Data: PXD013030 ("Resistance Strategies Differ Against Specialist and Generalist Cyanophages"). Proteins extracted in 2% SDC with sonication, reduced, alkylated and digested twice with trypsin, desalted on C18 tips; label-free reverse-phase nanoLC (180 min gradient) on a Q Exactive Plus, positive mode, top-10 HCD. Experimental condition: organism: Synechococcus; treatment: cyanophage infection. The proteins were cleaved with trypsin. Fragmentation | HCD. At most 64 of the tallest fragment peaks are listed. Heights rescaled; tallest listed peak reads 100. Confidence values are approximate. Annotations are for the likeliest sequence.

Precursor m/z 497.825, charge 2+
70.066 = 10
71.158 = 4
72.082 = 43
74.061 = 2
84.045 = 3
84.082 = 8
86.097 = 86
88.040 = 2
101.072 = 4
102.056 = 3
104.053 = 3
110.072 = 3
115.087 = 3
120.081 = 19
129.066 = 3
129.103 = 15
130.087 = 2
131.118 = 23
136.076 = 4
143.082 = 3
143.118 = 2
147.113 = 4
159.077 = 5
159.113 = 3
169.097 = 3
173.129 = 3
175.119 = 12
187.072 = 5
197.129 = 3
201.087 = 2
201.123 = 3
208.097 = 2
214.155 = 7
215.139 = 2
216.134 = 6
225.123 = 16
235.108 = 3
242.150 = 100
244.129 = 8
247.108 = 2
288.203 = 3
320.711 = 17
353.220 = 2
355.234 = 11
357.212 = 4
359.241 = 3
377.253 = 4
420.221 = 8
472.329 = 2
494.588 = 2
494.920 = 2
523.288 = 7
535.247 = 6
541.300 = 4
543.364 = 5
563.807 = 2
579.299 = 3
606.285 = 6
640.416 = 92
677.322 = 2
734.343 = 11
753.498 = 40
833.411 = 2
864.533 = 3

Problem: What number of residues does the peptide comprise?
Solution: Number of residues: 9.

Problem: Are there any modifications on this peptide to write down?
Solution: No modifications to list.

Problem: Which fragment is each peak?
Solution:
175.119 y1 +R
288.203 y2 +I
359.241 y3 +A
472.329 y4 +I
543.364 y5 +A
640.416 y6 +P
320.711 y6^2+
753.498 y7 +L
377.253 y7^2+
242.150 b2 +LQ
355.234 b3 +L
864.533 y8-NH3
225.123 b2-NH3
214.155 a2
169.097 PA internal
353.220 PAIA internal
70.066 Imm-P
84.045 Imm-Q-NH3
86.097 Imm-L/I
101.072 Imm-Q

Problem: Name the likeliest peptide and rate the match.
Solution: LQLPAIAIR
Assignment confidence: 0.99

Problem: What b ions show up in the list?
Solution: b2 and b3.

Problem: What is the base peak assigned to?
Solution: The peak at m/z 242.150 is the ion b2, which here means the first 2 residues (LQ), charge 1+.